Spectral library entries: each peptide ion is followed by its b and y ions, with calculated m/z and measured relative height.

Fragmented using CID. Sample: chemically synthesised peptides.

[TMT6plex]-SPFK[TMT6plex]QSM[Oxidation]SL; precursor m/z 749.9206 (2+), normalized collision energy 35
BEGIN PEAKS
(317.202) 84 b1
(366.169) 4 y3
(414.255) 2 b2
(453.201) 1 y4
(459.794) 28 b4^2
(523.824) 71 b5^2
(543.297) 1 y7^2
(561.323) 16 b3
(567.340) 93 b6^2
(581.260) 2 y5
(591.823) 50 y8^2
(640.857) 96 b7^2
(684.373) 57 b8^2
(918.581) 19 b4
(938.518) 16 y6
(1046.640) 16 b5
(1085.586) 3 y7
(1133.672) 7 b6
(1182.639) 100 y8
(1280.707) 25 b7
END PEAKS

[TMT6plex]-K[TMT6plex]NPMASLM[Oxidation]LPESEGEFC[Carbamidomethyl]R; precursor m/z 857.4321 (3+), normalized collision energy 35
BEGIN PEAKS
(351.239) 5 b2^2
(465.286) 16 b4^2
(482.218) 5 y3
(500.804) 21 b5^2
(544.320) 32 b6^2
(555.730) 16 y9^2
(587.428) 11 b1
(600.862) 53 b7^2
(611.261) 3 y4
(612.272) 3 y10^2
(668.282) 16 y5
(674.380) 87 b8^2
(685.789) 5 y11^2
(701.471) 8 b2
(730.922) 63 b9^2
(742.331) 5 y12^2
(779.448) 5 b10^2
(785.847) 3 y13^2
(797.325) 8 y6
(798.524) 8 b3
(821.366) 13 y14^2
(843.970) 11 b11^2
(884.357) 18 y7
(886.886) 5 y15^2
(887.486) 3 b12^2
(929.564) 5 b4
(952.007) 8 b13^2
(1000.601) 8 b5
(1013.399) 11 y8
(1045.039) 3 b15^2
(1087.633) 5 b6
(1110.452) 100 y9
(1118.573) 3 b16^2
(1198.589) 8 b17^2
(1200.718) 8 b7
(1223.536) 16 y10
(1347.753) 5 b8
(1370.572) 8 y11
(1460.837) 5 b9
(1557.890) 3 b10
(1570.688) 3 y13
END PEAKS

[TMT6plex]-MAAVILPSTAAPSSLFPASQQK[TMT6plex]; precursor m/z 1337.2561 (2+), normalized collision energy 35
BEGIN PEAKS
(432.248) 14 b2
(503.285) 30 b3
(504.334) 6 y2
(602.353) 52 b4
(632.393) 2 y3
(715.437) 75 b5
(719.425) 5 y4
(790.462) 1 y5
(828.521) 94 b6
(887.515) 44 y6
(923.499) 3 y16^2
(925.574) 1 b7
(980.041) 1 y17^2
(1012.606) 3 b8
(1034.583) 18 y7
(1113.654) 3 b9
(1147.667) 5 y8
(1184.691) 8 b10
(1234.699) 6 y9
(1255.728) 28 b11
(1321.731) 1 y10
(1418.784) 77 y11
(1439.813) 1 b13
(1489.821) 26 y12
(1526.845) 1 b14
(1560.858) 12 y13
(1639.929) 4 b15
(1661.906) 6 y14
(1748.938) 5 y15
(1786.997) 10 b16
(1845.991) 100 y16
(1955.087) 1 b18
(1959.075) 21 y17
END PEAKS

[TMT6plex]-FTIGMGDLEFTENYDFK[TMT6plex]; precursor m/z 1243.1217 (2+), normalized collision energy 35
BEGIN PEAKS
(376.276) 22 y1
(377.239) 15 b1
(478.286) 19 b2
(523.344) 69 y2
(591.370) 23 b3
(638.371) 12 y3
(646.822) 3 y8^2
(648.392) 27 b4
(711.343) 4 y9^2
(767.885) 1 y10^2
(779.432) 33 b5
(801.434) 13 y4
(825.398) 5 y11^2
(836.454) 12 b6
(853.909) 3 y12^2
(915.477) 26 y5
(919.429) 1 y13^2
(947.940) 2 y14^2
(951.481) 100 b7
(1004.482) 1 y15^2
(1044.520) 16 y6
(1055.006) 6 y16^2
(1064.565) 22 b8
(1145.568) 29 y7
(1193.607) 72 b9
(1292.636) 35 y8
(1340.676) 20 b10
(1421.679) 19 y9
(1441.724) 11 b11
(1534.763) 66 y10
(1570.766) 15 b12
(1649.790) 8 y11
(1684.809) 7 b13
(1706.811) 22 y12
(1837.852) 8 y13
(1847.872) 6 b14
(1894.873) 26 y14
(1962.899) 38 b15
END PEAKS

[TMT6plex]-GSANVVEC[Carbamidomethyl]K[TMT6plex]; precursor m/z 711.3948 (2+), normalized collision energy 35
BEGIN PEAKS
(287.192) 34 b1
(374.224) 17 b2
(376.276) 78 y1
(382.712) 2 y4^2
(432.247) 5 y5^2
(445.261) 16 b3
(489.268) 7 y6^2
(524.787) 1 y7^2
(536.306) 81 y2
(559.304) 65 b4
(568.303) 36 y8^2
(658.372) 91 b5
(665.349) 84 y3
(757.441) 57 b6
(764.417) 80 y4
(863.486) 32 y5
(886.483) 60 b7
(977.529) 32 y6
(1046.514) 32 b8
(1048.566) 20 y7
(1135.598) 100 y8
END PEAKS

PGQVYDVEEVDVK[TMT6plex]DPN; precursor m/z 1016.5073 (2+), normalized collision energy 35
BEGIN PEAKS
(345.140) 3 y3
(382.208) 5 b4
(545.272) 5 b5
(572.806) 7 y8^2
(637.327) 3 y9^2
(660.299) 13 b6
(686.862) 7 y10^2
(702.398) 10 y4
(759.367) 8 b7
(801.467) 13 y5
(844.441) 22 b13^2
(888.410) 17 b8
(901.954) 100 b14^2
(916.494) 35 y6
(939.470) 2 y14^2
(950.481) 42 b15^2
(967.981) 3 y15^2
(1017.452) 2 b9
(1116.521) 22 b10
(1144.605) 12 y8
(1231.548) 12 b11
(1273.647) 20 y9
(1330.616) 8 b12
(1372.716) 12 y10
(1487.743) 8 y11
(1650.806) 7 y12
(1687.874) 7 b13
(1749.874) 3 y13
(1802.901) 7 b14
(1877.933) 2 y14
END PEAKS

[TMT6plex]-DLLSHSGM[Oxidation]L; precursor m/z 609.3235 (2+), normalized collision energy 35
BEGIN PEAKS
(279.137) 6 y2
(336.159) 3 y3
(345.197) 18 b1
(398.232) 12 b5^2
(423.191) 9 y4
(441.748) 29 b6^2
(458.281) 6 b2
(470.258) 37 b7^2
(543.776) 100 b8^2
(560.250) 12 y5
(571.365) 27 b3
(647.282) 12 y6
(658.397) 25 b4
(760.366) 9 y7
(795.456) 44 b5
(873.450) 7 y8
(882.488) 13 b6
(939.510) 7 b7
END PEAKS

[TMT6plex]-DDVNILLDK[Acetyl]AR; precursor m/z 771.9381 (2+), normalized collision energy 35
BEGIN PEAKS
(345.197) 29 b1
(416.262) 100 y3
(460.224) 93 b2
(531.289) 13 y4
(542.330) 1 y9^2
(559.292) 18 b3
(644.373) 14 y5
(649.364) 2 b9^2
(673.335) 36 b4
(684.882) 3 b10^2
(757.457) 25 y6
(786.419) 28 b5
(870.541) 8 y7
(899.504) 30 b6
(984.584) 14 y8
(1012.588) 19 b7
(1083.652) 26 y9
(1127.615) 47 b8
(1198.679) 7 y10
(1297.720) 6 b9
(1368.757) 5 b10
END PEAKS

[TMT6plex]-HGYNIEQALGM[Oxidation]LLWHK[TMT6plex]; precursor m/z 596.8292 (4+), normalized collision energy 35
BEGIN PEAKS
(257.171) 4 y2^2
(350.211) 7 y3^2
(351.182) 30 b4^2
(376.276) 19 y1
(377.218) 7 y7^3
(406.753) 4 y4^2
(407.724) 22 b5^2
(414.913) 4 y8^3
(424.251) 4 b2
(463.295) 11 y5^2
(472.245) 56 b6^2
(481.278) 15 y10^3
(513.335) 37 y2
(524.292) 11 y11^3
(536.275) 52 b7^2
(536.812) 33 y6^2
(561.987) 7 y12^3
(565.323) 85 y7^2
(571.793) 81 b8^2
(587.314) 22 b3
(621.865) 100 y8^2
(628.335) 44 b9^2
(657.384) 48 y9^2
(670.347) 7 b15^3
(699.414) 7 y3
(701.357) 15 b4
(721.413) 85 y10^2
(785.934) 48 y11^2
(786.906) 19 b12^2
(814.441) 15 b5
(842.476) 4 y12^2
(843.448) 7 b13^2
(943.484) 7 b6
END PEAKS

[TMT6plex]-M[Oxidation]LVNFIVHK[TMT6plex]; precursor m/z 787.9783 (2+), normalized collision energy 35
BEGIN PEAKS
(376.276) 86 y1
(377.206) 33 b1
(436.781) 3 y5^2
(490.290) 25 b2
(513.335) 100 y2
(543.337) 6 y7^2
(589.358) 31 b3
(599.879) 7 y8^2
(600.344) 8 b8^2
(612.403) 77 y3
(703.401) 19 b4
(725.487) 55 y4
(850.469) 35 b5
(872.556) 35 y5
(963.553) 45 b6
(986.598) 57 y6
(1062.622) 54 b7
(1085.667) 48 y7
(1198.751) 44 y8
(1199.681) 46 b8
END PEAKS

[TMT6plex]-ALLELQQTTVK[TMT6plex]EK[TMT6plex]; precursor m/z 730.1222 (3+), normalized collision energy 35
BEGIN PEAKS
(301.207) 25 b1
(376.276) 36 y1
(414.291) 34 b2
(431.792) 20 y3^2
(481.326) 16 y4^2
(505.318) 33 y2
(527.375) 36 b3
(531.850) 28 y5^2
(582.374) 30 y6^2
(646.403) 33 y7^2
(656.418) 100 b4
(710.432) 37 y8^2
(766.974) 68 y9^2
(769.502) 43 b5
(831.496) 57 y10^2
(842.524) 46 b11^2
(862.576) 57 y3
(888.038) 61 y11^2
(897.561) 45 b6
(907.045) 66 b12^2
(944.580) 68 y12^2
(961.645) 23 y4
(1025.619) 16 b7
(1062.692) 29 y5
(1126.667) 6 b8
(1163.740) 22 y6
(1227.715) 4 b9
(1291.799) 8 y7
(1326.783) 4 b10
(1419.857) 5 y8
(1532.941) 2 y9
END PEAKS